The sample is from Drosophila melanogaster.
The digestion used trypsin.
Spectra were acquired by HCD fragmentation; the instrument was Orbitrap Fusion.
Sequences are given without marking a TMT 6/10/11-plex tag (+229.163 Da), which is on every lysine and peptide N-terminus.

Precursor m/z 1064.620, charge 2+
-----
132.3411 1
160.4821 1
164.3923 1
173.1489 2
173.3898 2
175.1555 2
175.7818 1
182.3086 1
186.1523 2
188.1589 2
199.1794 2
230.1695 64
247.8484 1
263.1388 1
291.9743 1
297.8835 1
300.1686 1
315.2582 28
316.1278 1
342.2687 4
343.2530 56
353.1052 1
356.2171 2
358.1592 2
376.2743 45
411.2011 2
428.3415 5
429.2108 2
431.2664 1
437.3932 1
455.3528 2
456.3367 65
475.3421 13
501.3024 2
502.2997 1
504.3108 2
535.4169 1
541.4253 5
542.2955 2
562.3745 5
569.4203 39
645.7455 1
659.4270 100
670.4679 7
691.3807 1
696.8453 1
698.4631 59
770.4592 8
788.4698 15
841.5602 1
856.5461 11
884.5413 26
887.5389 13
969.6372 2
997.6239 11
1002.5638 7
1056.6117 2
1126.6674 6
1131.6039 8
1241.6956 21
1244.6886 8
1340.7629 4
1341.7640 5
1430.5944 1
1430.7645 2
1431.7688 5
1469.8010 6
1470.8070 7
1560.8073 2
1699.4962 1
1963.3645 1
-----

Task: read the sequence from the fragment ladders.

A precursor at m/z 1064.620 with charge 2+ means a neutral mass of 2127.225 Da.

y ladder from the C-terminus, baseline water + proton = 19.018:
y1 376.2743: +357.2565 = K(+229.16)
y2 475.3421: +99.0678 = V
y3 562.3745: +87.0324 = S
y4 659.4270: +97.0525 = P
y5 788.4698: +129.0428 = E
y6 887.5389: +99.0691 = V
y7 1002.5638: +115.0249 = D
y8 1131.6039: +129.0401 = E
y9 1244.6886: +113.0847 = L/I
y10 1430.7645: +186.0759 = W
Gap from the last y ion to MH+: 697.47 = a gap that this step does not resolve

Stepping through the b ions from the N-terminus, beginning from a proton (1.007):
b1 343.2530: +342.2457 = L/I with the terminal +229.16
b2 456.3367: +113.0837 = L/I
b3 569.4203: +113.0836 = L/I
b4 698.4631: +129.0428 = E
b5 884.5413: +186.0782 = W
b6 997.6239: +113.0826 = L/I
b7 1126.6674: +129.0435 = E
b8 1241.6956: +115.0282 = D
b9 1340.7629: +99.0673 = V
b10 1469.8010: +129.0381 = E

ILIEWLEDVEPSVK is the matched peptide, and its calculated mass is 2127.223 Da. The masses do not tell L from I, so that choice is not read from the ladders.

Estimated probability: 0.99
Assignments:
m/z 230.17: cleaved tag
m/z 300.17: int(WL)
m/z 315.26: a1
m/z 316.13: int(EW)
m/z 343.25: b1
m/z 356.22: int(LIE)
m/z 358.16: int(LED)
m/z 376.27: y1
m/z 411.20: int(IEW-H2O)
m/z 428.34: a2
m/z 429.21: int(IEW)
m/z 456.34: b2
m/z 475.34: y2
m/z 541.43: a3
m/z 542.30: int(LIEW)
m/z 562.37: y3
m/z 569.42: b3
m/z 659.43: y4
m/z 670.47: a4
m/z 698.46: b4
m/z 770.46: y5-H2O
m/z 788.47: y5
m/z 856.55: a5
m/z 884.54: b5
m/z 887.54: y6
m/z 997.62: b6
m/z 1002.56: y7
m/z 1126.67: b7
m/z 1131.60: y8
m/z 1241.70: b8
m/z 1244.69: y9
m/z 1340.76: b9
m/z 1341.76: b9 13C
m/z 1430.76: y10
m/z 1469.80: b10
m/z 1470.81: b10 13C